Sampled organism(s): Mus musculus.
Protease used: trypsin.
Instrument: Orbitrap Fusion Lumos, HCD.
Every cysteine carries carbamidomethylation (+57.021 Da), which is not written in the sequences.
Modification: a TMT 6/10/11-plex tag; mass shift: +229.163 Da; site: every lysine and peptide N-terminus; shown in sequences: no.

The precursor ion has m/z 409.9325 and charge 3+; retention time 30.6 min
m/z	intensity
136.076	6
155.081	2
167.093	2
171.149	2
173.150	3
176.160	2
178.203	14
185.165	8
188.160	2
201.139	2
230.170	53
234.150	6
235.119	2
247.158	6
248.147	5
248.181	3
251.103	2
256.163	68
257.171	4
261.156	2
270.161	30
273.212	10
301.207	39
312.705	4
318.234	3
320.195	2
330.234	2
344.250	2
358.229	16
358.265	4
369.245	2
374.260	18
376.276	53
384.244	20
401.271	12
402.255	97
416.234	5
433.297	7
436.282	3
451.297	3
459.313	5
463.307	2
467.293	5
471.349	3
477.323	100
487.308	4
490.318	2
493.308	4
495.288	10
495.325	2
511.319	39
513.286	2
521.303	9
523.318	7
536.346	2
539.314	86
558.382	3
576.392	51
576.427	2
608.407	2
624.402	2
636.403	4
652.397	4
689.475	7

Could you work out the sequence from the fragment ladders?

The precursor ion (m/z 409.9325, charge 3+) has a neutral mass of 1226.776 Da.

y series, C-terminal residue first, counted from water plus a proton (19.018):
y1 376.276: +357.258 = K(+229.16)
y2 477.323: +101.047 = T
y3 576.392: +99.069 = V
y4 689.475: +113.083 = L/I
From the end of the y ladder to the whole peptide (MH+): 538.31 = a gap (residues unknown)

We read the b series from the N-terminus, starting from a proton (1.007):
b1 301.207: +300.200 = A with the terminal +229.16
b2 402.255: +101.048 = T
b3 539.314: +137.059 = H
b4 652.397: +113.083 = L/I
(MH+ - H2O) less the final b ion: 557.38 = a gap (residues unknown)

For the matched peptide, ATHLVTK, the calculated mass is 1226.775 Da. The ladders do not distinguish L from I.

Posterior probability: 99%
Fragment assignments: 477.323 (y2); 402.255 (b2); 539.314 (b3); 376.276 (y1); 230.170 (cleaved tag); 576.392 (y3); 301.207 (b1); 511.319 (a3); 270.161 (b3++); 384.244 (b2-H2O); 374.260 (a2); 273.212 (a1); 521.303 (b3-H2O); 689.475 (y4); 459.313 (y2-H2O); 358.265 (y1-H2O); 652.397 (b4); 558.382 (y3-H2O); 624.402 (a4); 261.156 (b3-H2O++)